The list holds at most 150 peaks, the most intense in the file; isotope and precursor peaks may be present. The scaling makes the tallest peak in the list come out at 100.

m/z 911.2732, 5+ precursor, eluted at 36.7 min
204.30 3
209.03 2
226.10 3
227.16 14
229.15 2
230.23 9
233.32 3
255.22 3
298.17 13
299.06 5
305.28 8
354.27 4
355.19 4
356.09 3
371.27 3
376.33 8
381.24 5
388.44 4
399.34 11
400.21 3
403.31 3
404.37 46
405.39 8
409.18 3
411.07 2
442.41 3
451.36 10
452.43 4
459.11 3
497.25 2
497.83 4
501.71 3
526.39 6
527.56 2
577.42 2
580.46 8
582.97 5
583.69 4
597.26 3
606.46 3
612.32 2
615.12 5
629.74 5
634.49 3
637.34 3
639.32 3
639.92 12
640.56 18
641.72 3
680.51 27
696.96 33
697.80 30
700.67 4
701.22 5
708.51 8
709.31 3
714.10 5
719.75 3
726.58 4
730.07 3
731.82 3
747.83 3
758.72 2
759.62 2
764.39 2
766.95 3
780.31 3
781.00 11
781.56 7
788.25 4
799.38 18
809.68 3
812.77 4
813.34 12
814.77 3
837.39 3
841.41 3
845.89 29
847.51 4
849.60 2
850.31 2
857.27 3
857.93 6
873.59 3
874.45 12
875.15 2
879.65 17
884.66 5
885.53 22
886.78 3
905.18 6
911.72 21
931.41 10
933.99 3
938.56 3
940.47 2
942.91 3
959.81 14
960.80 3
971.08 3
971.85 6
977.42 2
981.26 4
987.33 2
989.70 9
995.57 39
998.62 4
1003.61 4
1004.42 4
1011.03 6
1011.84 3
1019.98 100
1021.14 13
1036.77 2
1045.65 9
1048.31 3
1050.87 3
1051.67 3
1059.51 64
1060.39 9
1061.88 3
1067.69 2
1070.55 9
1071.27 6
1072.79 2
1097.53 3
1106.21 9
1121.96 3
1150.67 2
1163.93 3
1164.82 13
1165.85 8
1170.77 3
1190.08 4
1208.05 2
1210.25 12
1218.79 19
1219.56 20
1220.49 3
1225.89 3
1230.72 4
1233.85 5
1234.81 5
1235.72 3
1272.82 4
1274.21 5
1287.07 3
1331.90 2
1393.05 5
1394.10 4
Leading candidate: [TMTpro]-VPQESK[TMTpro]DPAEGNGAQPEATPGDGDK[TMTpro]PEETQEK[TMTpro], confident
Error: -1.4 ppm
Measured neutral mass: 4551.330 Da
Order taken from the database: P2-E4, S5-D7, P8-E10, A14-Q15, P16-A18, P20-D24
Annotated peaks: 376.33 is a1, 404.37 is b1, 405.39 is b1 13C, 451.36 is y1, 452.43 is y1 13C, 580.46 is y2, 696.96 is b7++, 708.51 is y3, 758.72 is b4, 799.38 is y8++, 809.68 is y4, 845.89 is b10++, 874.45 is b11++, 931.41 is b12++, 959.81 is b13++, 1019.98 is y13++, 1059.51 is b15++, 1067.69 is y6, 1070.55 is y14++, 1164.82 is y7, 1165.85 is y7 13C, 1218.79 is y17++

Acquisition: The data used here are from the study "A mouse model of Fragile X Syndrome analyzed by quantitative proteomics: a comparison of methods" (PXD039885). The sample analysed here came from Mus musculus. The protease here was trypsin. Run on Orbitrap Eclipse, fragmented with HCD. The fragment scans are low resolution (about ±0.5 m/z).